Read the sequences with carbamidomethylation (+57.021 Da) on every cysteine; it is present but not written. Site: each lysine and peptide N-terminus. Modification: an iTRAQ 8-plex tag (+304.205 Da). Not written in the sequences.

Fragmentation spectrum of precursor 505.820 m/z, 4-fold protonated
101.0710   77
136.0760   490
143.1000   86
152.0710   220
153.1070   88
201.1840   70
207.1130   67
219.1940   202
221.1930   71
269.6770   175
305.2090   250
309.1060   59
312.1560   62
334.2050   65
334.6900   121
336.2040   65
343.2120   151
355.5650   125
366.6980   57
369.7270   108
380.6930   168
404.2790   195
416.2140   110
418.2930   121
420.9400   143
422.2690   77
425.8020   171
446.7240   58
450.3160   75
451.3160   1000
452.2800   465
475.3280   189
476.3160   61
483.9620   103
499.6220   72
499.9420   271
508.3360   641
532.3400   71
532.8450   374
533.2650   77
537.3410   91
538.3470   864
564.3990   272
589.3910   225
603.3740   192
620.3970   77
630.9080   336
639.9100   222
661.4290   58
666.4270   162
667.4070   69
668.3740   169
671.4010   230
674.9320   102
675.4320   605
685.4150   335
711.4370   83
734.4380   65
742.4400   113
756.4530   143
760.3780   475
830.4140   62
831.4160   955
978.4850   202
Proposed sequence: LKVDLTAYGK [0.99]
PTMs: only the fixed ones
Formula: C72[13C]21H158N21[15N]3O24
Intensity explained: 39%
Backbone bonds with an ion: 9 of 9
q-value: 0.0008
Species: Phaeodactylum tricornutum
Order taken from the database: none
Ion assignments: y1 451.3160; y2 508.3360; y3 671.4010; y3++ 336.2040; y4 742.4400; b1 418.2930; b2++ 425.8020; b3++ 475.3280; b4++ 532.8450; b5++ 589.3910; b6++ 639.9100; b7++ 675.4320; b6-H2O++ 630.9080; b7-H2O++ 666.4270; immonium Y 136.0760; cleaved tag 305.2090

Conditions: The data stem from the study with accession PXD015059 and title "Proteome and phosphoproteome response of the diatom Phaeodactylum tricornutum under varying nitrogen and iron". The sample under study is from Phaeodactylum tricornutum. Digested with trypsin. Acquisition was done on LTQ Orbitrap Velos.